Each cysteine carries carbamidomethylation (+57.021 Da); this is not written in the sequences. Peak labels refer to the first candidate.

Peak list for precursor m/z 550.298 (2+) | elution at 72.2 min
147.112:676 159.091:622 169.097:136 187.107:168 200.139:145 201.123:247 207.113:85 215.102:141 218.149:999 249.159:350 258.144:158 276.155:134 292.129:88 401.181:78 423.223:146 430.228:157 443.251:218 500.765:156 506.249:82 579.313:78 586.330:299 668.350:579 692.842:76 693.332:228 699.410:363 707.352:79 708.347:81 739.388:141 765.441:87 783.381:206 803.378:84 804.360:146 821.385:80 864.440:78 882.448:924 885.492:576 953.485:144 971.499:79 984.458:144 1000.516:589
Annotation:
- y1, 147.112
- immonium W, 159.091
- a2, 187.107
- y2-H2O, 200.139
- y2-NH3, 201.123
- b2, 215.102
- y2, 218.149
- b3, 401.181
- y4, 430.228
- y7²⁺, 443.251
- y8²⁺, 500.765
- y5, 586.330
- y6, 699.410
- b7-H2O, 864.440
- b7, 882.448
- y7, 885.492
- b8, 953.485
- y8, 1000.516
Peptide matches:
- VDWLRPDAK | very high, 99%
Modifications: none
Molecular formula: C50H78N14O14
Intensity explained: 67%
Bonds covered: 7 of 8
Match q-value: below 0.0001
Protein match: S-adenosylmethionine synthase (metK, Q6MPK2)
Position in protein: 158-166
Organism: Bdellovibrio bacteriovorus
Order not shown by the fragments: P6-D7

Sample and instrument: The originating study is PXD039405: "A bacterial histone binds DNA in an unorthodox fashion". Conditions of this sample: organism: Bdellovibrio bacteriovorus; material: cells; extract: whole cell extract; method: Q Exactive, HCD, 120 min gradient. The digesting enzyme was trypsin. Peptide fragmentation: HCD.